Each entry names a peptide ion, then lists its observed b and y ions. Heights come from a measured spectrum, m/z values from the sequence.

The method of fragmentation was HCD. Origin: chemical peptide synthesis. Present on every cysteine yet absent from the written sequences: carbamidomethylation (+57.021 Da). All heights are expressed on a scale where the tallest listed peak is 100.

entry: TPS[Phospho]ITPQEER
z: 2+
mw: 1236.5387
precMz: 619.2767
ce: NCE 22
mz: [175.12, 199.11, 304.16, 366.11, 433.20, 479.19, 568.75, 580.24, 658.32, 759.36, 872.45, 934.39, 1039.45]
intensity: [11, 22, 21, 7, 9, 9, 64, 24, 100, 69, 17, 13, 15]
annotation: ["y(1)", "b(2)", "y(2)", "b(3)", "y(3)", "b(4)", "y(9)^2", "b(5)", "y(5)", "y(6)", "y(7)", "b(8)", "y(8)"]

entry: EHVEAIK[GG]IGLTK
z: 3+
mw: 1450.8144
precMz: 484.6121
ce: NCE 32
mz: [147.11, 248.16, 266.18, 267.11, 361.24, 366.18, 387.25, 418.27, 443.79, 461.24, 495.22, 531.35, 566.26, 593.36, 679.34, 773.49, 886.57, 921.48, 957.61]
intensity: [18, 35, 3, 31, 9, 23, 9, 87, 6, 4, 19, 100, 69, 1, 48, 29, 2, 6, 2]
annotation: ["y(1)", "y(2)", "y(5)^2", "b(2)", "y(3)", "b(3)", "y(6)^2", "y(4)", "y(7)^2", "b(7)^2", "b(4)", "y(5)", "b(5)", "y(10)^2", "b(6)", "y(6)", "y(7)", "b(7)", "y(8)"]

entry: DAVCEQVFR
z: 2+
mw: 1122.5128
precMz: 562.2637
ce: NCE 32
mz: [175.12, 187.07, 286.14, 322.19, 419.70, 421.26, 446.17, 469.23, 549.31, 678.36, 838.39, 937.46]
intensity: [11, 36, 12, 12, 12, 9, 2, 4, 23, 44, 100, 16]
annotation: ["y(1)", "b(2)", "b(3)", "y(2)", "y(6)^2", "y(3)", "b(4)", "y(7)^2", "y(4)", "y(5)", "y(6)", "y(7)"]

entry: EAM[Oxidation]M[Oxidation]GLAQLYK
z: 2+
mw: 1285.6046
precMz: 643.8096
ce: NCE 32
mz: [147.11, 201.09, 310.18, 348.12, 423.26, 470.25, 543.77, 551.32, 552.18, 579.29, 622.36, 665.26, 735.44, 736.30, 792.46, 864.36, 939.50, 1086.53]
intensity: [62, 10, 100, 17, 52, 6, 29, 30, 1, 3, 83, 3, 22, 1, 77, 1, 30, 3]
annotation: ["y(1)", "b(2)", "y(2)", "b(3)", "y(3)", "y(8)^2", "y(9)^2", "y(4)", "b(5)", "y(10)^2", "y(5)", "b(6)", "y(6)", "b(7)", "y(7)", "b(8)", "y(8)", "y(9)"]